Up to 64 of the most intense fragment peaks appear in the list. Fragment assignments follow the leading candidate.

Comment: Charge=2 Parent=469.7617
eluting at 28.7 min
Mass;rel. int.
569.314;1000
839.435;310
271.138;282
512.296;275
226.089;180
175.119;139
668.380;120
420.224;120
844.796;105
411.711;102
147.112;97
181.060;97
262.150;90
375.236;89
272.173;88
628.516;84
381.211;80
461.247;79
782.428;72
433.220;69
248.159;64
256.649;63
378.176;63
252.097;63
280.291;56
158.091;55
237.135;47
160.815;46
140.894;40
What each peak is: 158.09 -> y1-NH3, 175.12 -> y1, 256.65 -> y4 2+, 262.15 -> y2, 271.14 -> b3, 375.24 -> y3, 411.71 -> y8-NH3 2+, 420.22 -> y8 2+, 461.25 -> p-NH3 2+, 512.30 -> y4, 569.31 -> y5, 668.38 -> y6, 782.43 -> y7, 839.44 -> y8
Best candidate: VGNVGHISR
Estimated confidence: 99%
Could also be: none found
Modifications: none; Calculated mass: 937.5094 Da; Precursor error: -0.5 ppm; Intensity explained: 70%; Cleavages seen: 8 of 8; Precursor neutral mass: 937.509 Da; Order not fixed by the main ion series: none

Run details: The analysed material came from Arabidopsis thaliana. The study maps the protein interaction landscape of the plant SnRK1 kinase complex in Arabidopsis. This part holds affinity purification–mass spectrometry runs of GSrhino-tagged SnRK1 subunits and interactors, expressed in cell cultures or seedlings, with some experiments using DSP cross-linking or digitonin. Digestion enzyme: trypsin.